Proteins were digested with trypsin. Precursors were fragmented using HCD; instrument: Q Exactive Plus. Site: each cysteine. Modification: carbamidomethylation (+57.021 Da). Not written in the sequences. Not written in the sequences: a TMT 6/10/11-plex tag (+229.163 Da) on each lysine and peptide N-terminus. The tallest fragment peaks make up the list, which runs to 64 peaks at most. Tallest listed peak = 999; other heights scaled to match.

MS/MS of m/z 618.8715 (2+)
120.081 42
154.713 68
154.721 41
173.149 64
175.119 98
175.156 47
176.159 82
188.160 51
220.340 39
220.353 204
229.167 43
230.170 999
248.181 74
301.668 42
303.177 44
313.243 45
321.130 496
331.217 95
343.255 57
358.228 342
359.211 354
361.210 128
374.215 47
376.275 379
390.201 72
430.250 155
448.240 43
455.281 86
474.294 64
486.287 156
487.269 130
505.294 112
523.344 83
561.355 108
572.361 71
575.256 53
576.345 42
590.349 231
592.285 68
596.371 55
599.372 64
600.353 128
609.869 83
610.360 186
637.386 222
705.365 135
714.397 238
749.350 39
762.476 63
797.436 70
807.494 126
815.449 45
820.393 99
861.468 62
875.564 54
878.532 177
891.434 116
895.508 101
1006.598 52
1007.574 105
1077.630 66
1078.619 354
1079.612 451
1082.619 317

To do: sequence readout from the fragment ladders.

From precursor m/z 618.8715 and charge 2+, the neutral mass comes to 1235.728 Da.

y ladder, read from the C-terminal end, beginning with water plus a proton (19.018):
y1 376.275: +357.257 = K(+229.16)
y2 523.344: +147.069 = F
y3 637.386: +114.042 = N
y5 807.494: +170.108 = possibly A + V, or G + L/I
y6 878.532: +71.038 = A
From the last y ion to the intact peptide (MH+): 358.20 = E with the terminal +229.16

b ladder, read from the N-terminal end, beginning with a proton (1.007):
b1 359.211: +358.204 = E with the terminal +229.16
b2 430.250: +71.039 = A
b3 487.269: +57.019 = G
b4 600.353: +113.084 = L/I
b5 714.397: +114.044 = N
b6 861.468: +147.071 = F
Final b -> MH+ less water: 357.26 = K(+229.16)

Result: EAGINFK, 1235.728 Da (calculated). The mass differences alone cannot distinguish L from I.

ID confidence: secure, 99%
Matched peaks: 120.081 [imm. F], 230.170 [tag ion], 331.217 [a1+], 359.211 [b1+], 376.275 [y1+], 430.250 [b2+], 487.269 [b3+], 523.344 [y2+], 572.361 [a4+], 600.353 [b4+], 609.869 [p-H2O++], 610.360 [p-NH3++], 637.386 [y3+], 714.397 [b5+], 807.494 [y5+], 861.468 [b6+], 878.532 [y6+]